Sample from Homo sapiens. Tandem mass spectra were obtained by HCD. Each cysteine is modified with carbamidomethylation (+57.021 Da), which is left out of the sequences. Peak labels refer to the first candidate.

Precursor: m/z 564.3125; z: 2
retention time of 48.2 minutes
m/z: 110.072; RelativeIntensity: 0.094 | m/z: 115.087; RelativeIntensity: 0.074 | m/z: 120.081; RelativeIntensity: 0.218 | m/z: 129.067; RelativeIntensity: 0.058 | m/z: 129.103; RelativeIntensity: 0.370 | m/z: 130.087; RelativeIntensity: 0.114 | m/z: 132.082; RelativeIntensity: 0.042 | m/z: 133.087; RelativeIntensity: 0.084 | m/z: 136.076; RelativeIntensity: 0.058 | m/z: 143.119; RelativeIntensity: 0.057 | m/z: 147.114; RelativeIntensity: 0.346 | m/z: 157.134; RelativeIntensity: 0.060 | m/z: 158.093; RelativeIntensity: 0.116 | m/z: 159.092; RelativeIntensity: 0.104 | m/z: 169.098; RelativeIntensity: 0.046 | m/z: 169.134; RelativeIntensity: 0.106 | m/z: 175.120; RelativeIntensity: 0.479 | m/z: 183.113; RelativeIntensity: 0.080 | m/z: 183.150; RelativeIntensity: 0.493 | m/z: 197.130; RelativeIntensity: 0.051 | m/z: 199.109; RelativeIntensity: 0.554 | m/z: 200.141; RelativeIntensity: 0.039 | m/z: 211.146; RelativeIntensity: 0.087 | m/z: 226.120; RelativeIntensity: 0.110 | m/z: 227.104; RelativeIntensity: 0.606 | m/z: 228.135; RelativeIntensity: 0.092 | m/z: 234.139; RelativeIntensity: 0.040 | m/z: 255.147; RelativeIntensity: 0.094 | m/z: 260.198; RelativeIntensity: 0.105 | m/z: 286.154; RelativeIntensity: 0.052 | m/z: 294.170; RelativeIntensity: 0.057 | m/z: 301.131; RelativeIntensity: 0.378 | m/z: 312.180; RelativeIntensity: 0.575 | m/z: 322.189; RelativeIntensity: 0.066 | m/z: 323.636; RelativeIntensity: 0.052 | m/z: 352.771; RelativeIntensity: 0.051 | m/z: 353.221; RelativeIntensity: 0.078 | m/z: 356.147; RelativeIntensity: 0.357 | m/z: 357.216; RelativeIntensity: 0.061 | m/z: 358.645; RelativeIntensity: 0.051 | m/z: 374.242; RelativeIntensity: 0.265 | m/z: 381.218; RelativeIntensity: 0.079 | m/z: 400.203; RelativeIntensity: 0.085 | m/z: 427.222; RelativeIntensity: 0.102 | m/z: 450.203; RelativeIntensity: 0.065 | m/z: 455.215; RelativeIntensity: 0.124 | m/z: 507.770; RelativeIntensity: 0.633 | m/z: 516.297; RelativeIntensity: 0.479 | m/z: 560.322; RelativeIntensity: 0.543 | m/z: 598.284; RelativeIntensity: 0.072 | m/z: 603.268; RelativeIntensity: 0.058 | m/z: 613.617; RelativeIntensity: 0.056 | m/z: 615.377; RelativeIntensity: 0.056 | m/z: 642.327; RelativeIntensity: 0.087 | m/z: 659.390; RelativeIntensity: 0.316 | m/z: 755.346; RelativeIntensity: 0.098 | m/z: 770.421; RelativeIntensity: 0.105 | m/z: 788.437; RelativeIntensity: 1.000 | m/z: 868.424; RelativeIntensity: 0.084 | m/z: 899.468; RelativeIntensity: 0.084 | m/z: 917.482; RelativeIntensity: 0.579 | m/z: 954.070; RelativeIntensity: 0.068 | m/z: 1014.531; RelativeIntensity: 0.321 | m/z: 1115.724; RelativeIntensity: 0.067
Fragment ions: y1 +K at 147.114 | y2 +I at 260.198 | y3 +N at 374.242 | y4 +W at 560.322 | y5 +V at 659.390 | y6 +E at 788.437 | y7 +E at 917.482 | y8 +P at 1014.531 | y8^2 at 507.770 | b2 +IP at 211.146 | b7 at 868.424 | y1-H2O at 129.103 | y1-NH3 at 130.087 | y3-NH3 at 357.216 | y6-H2O at 770.421 | y7-H2O at 899.468 | a2 at 183.150 | PE-CO internal at 199.109 | NI-CO internal at 200.141 | PE internal at 227.104 | NI internal at 228.135 | VW internal at 286.154 | WN internal at 301.131 | PEE internal at 356.147 | VWN internal at 400.203 | PEEV internal at 455.215 | Imm-W at 159.092
What it could be: {"IPEEVWNIK": "99%"}
Molecular formula: C53H82N12O15 | Monoisotopic mass: 1126.6023 Da | Share of listed intensity explained: 66% | Organism: Homo sapiens | Observed mass: 1126.610 Da | Order not shown by the fragments: none